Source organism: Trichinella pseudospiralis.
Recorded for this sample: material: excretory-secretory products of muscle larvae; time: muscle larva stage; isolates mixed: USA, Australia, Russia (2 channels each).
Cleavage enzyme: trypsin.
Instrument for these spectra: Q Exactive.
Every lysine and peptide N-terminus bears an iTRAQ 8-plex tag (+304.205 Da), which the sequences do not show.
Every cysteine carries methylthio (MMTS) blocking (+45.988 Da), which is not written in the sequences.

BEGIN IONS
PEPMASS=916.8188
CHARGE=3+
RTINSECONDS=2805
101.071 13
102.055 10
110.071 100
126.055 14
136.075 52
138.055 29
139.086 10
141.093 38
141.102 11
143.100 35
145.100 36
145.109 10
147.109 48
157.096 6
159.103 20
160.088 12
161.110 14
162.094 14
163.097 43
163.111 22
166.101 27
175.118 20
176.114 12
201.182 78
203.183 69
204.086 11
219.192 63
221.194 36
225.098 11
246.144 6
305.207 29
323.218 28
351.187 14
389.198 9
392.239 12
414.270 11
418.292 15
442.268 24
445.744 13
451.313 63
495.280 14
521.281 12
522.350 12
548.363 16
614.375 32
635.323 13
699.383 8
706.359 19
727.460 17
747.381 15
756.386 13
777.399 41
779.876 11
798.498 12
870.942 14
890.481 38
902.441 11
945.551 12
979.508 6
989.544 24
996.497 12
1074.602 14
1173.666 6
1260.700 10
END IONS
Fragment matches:
  102.06 imm(E)
  110.07 imm(H)
  136.08 imm(Y)
  305.21 intact tag
  392.24 b1
  451.31 y1
  521.28 b2
  614.38 y2
  635.32 b3
  699.38 y9^2+
  706.36 b4
  727.46 y3
  777.40 b5
  779.88 b13-NH3^2+
  798.50 y4
  890.48 b6
  902.44 b15^2+
  945.55 y5
  989.54 b7
  1074.60 y6
  1173.67 y7
  1260.70 y8
Leading candidate: SENAALVGSAM[Oxidation]HSVEFALYK
Chance of being right: 99%
Monoisotopic mass: 2747.4414 Da | Mass error: -2.5 ppm | Intensity explained: 37% | Bonds covered: 16 of 19 | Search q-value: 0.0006